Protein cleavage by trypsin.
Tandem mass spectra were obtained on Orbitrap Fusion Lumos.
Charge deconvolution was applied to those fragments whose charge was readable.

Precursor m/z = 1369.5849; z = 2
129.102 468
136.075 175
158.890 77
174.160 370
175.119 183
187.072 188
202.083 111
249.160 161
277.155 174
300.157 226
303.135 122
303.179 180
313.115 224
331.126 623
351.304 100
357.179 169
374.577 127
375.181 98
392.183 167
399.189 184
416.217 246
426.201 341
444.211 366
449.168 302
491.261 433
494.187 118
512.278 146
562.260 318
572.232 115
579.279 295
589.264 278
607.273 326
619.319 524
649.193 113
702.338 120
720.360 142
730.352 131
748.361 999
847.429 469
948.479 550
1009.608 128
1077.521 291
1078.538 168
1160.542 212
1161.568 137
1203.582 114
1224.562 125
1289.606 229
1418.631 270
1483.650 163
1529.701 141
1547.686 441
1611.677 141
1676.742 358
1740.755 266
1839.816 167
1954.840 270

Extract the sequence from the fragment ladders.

The precursor has m/z 1369.5849 and charge 2+, which gives a neutral mass of 2737.155 Da.

Start at 19.018 (water plus a proton) and follow the y series from the C-terminus:
y1 175.119: +156.101 = R
y2 303.179: +128.060 = Q
y4 491.261: +188.082 = a gap that fits S + T (order open)
y5 619.319: +128.058 = Q
y6 748.361: +129.042 = E
y7 847.429: +99.068 = V
y8 948.479: +101.050 = T
y9 1077.521: +129.042 = E
y10 1224.562: +147.041 = M(+15.99)
y? 1611.677: +387.115 = a gap of unknown composition
Spacing between the final y ion and MH+: 1126.49 = a gap of unknown composition

b ions, from the N-terminus, starting at a proton (1.007):
b? 202.083: +201.076 = a gap that fits N + S (order open)
b? 331.126: +129.043 = E
b? 444.211: +113.085 = L/I
b? 607.273: +163.062 = Y
b? 720.360: +113.087 = L/I

Between the cleavages of b 720.360 and y 1611.677, by the precursor mass: 407.13 = a gap of unknown composition

These singly charged ions give only part of the sequence: [201.076]ELYL[407.13][387.115]M(ox)ETVEQ[188.082]QR. Any L could be I.

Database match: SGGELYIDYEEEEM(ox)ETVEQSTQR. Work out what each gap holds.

201.076 = SGG (calculated 201.075)
407.13 = DYE (calculated 407.133)
387.115 = EEE (calculated 387.128)
188.082 = ST (calculated 188.080)
The peptide's calculated mass is 2737.155 Da.

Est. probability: 99%
Peak identities:
136.08 imm(Y)
175.12 y1
187.07 int(GE)
202.08 b3
249.16 int(LY-CO)
277.16 int(LY)
300.16 int(GEL)
303.18 y2
313.12 b4-H2O
331.13 b4
357.18 int(VEQ)
392.18 int(YID)
416.22 a5
426.20 b5-H2O
444.21 b5
491.26 y4
579.28 a6
589.26 b6-H2O
607.27 b6
619.32 y5
720.36 b7
730.35 y6-H2O
748.36 y6
847.43 y7
948.48 y8
1077.52 y9
1224.56 y10
1289.61 y11-CH4SO
1547.69 y13-CH4SO
1611.68 y13
1676.74 y14-CH4SO